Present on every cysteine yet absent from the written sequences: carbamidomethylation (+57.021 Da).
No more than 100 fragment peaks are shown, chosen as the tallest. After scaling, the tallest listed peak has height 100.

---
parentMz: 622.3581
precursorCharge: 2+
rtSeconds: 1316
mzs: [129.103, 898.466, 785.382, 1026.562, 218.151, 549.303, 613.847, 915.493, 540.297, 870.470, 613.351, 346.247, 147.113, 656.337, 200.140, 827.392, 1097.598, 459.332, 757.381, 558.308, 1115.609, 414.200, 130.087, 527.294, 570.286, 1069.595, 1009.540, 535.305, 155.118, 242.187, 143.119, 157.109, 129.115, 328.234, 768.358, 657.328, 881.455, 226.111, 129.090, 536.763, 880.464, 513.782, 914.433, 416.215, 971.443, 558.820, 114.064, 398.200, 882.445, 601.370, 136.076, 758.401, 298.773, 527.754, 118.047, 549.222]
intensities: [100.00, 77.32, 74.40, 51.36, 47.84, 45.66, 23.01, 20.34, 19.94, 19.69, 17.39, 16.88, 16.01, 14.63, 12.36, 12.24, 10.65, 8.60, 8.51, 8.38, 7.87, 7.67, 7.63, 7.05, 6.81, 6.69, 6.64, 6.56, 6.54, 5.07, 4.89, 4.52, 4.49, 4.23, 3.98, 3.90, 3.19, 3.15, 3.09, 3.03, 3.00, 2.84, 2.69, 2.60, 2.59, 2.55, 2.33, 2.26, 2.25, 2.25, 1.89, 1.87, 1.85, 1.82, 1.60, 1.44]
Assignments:
129.103: y1-H2O
898.466: b7
785.382: b6
1026.562: b8
218.151: y2
549.303: b9(2+)
613.847: parent-NH3(2+)
540.297: b9-H2O(2+)
870.470: a7
613.351: parent-H2O(2+)
346.247: y3
147.113: y1
656.337: b5
200.140: y2-H2O
1097.598: b9
459.332: y4
757.381: a6
130.087: y1-NH3
527.294: b4
1069.595: y9-H2O
1009.540: b8-NH3
535.305: y9-H2O(2+)
242.187: int(IK)
129.115: a1
328.234: y3-H2O
768.358: b6-NH3
880.464: b7-H2O
513.782: b8(2+)
Candidate: RQLEEEIKAK 0.99
Molecular formula: C53H94N16O18 | Precursor mass error: +6.8 ppm | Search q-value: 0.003 | Order not fixed by the main ion series: R1-E4

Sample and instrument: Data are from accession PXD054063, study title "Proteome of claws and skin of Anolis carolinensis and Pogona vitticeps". Organisms in this study: Anolis carolinensis and Pogona vitticeps. Conditions of this sample: material: back skin. Proteins were digested with trypsin. Instrument: Orbitrap Exploris 480, HCD.